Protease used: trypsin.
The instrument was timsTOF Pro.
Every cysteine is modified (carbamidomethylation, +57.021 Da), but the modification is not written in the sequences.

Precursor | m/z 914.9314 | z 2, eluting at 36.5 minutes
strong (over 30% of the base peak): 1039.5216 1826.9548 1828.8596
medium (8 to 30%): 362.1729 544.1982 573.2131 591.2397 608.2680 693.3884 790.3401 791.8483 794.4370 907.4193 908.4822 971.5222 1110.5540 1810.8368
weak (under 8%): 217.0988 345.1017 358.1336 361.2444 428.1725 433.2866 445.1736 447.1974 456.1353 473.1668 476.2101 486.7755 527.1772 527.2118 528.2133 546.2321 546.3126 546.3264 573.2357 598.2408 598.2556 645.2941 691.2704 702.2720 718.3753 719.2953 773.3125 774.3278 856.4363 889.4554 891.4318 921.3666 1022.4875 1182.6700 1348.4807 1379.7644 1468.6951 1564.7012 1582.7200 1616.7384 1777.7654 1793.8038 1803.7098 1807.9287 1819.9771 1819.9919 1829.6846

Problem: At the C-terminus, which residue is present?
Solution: Lysine, K.

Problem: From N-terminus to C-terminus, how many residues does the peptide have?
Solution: 16 residues.

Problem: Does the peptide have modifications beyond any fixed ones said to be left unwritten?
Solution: No reportable modification.

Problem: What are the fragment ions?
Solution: 345.1017: DND internal, 358.1336: NDQ internal, 361.2444: y3, 362.1729: b3, 476.2101: b4, 546.3264: y5, 573.2357: b5-H2O, 591.2397: b5, 693.3884: y6, 702.2720: b6-NH3, 719.2953: b6, 773.3125: b7-NH3, 790.3401: b7, 791.8483: y14 2+, 794.4370: y7, 908.4822: y8, 921.3666: b8, 1022.4875: y9-NH3, 1039.5216: y9, 1110.5540: y10, 1564.7012: y14-H2O, 1582.7200: y14, 1828.8596: precursor

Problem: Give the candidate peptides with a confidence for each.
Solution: FVDNDQAMNTFNATLK
How sure: near certain
Alternative assignments: n/a